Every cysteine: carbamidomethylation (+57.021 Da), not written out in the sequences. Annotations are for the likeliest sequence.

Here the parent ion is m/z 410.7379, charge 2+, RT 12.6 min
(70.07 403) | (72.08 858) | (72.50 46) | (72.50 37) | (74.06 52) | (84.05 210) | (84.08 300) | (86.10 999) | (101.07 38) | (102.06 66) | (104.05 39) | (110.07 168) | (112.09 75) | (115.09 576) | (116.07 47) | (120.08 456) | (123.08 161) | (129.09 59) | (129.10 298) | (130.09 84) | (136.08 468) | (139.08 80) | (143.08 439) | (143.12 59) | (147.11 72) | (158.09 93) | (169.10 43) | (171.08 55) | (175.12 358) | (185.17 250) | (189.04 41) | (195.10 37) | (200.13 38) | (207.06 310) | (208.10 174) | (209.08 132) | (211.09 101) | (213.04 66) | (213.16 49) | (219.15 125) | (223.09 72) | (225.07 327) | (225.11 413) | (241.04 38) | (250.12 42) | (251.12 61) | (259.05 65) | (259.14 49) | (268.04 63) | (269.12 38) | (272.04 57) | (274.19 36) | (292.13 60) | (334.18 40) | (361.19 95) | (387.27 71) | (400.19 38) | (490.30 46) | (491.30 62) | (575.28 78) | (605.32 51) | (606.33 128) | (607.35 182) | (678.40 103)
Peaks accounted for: 175.12 is y1 +R; 274.19 is y2 +V; 387.27 is y3 +L; 607.35 is y5 +GY; 678.40 is y6 +A; 143.08 is b2 +AA; 158.09 is y1-NH3; 115.09 is a2; 185.17 is internal LV-CO; 213.16 is internal LV; 292.13 is internal AGY; 334.18 is internal GYL; 72.08 is immonium V; 86.10 is immonium L/I; 112.09 is immonium R-NH3; 136.08 is immonium Y
ID: AAAGYLVR
Estimated probability: 98%
Theoretical neutral mass: 819.4603 Da; Matched intensity: 46%; Bond coverage: 5 of 7; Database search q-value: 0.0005; Protein: Putative Ribonuclease Z (NITMOv2_0470, A0A0K2G7H4); Organism: Nitrospira moscoviensis; Measured neutral mass: 819.461 Da

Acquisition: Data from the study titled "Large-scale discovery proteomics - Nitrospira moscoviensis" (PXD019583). Source species: Nitrospira moscoviensis. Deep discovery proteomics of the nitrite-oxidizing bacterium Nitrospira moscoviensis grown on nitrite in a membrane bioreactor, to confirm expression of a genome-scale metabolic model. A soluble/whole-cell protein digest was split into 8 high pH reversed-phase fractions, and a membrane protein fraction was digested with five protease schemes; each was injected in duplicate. Experimental condition: strain: M-1; genome: NZ_CP011801.1; material: cells; medium: NOB mineral salts medium with nitrite; setting: membrane bioreactor, steady state; extract: membrane protein fraction (DDM solubilised). The peptides come from proteins digested with trypsin. Instrument = Q Exactive.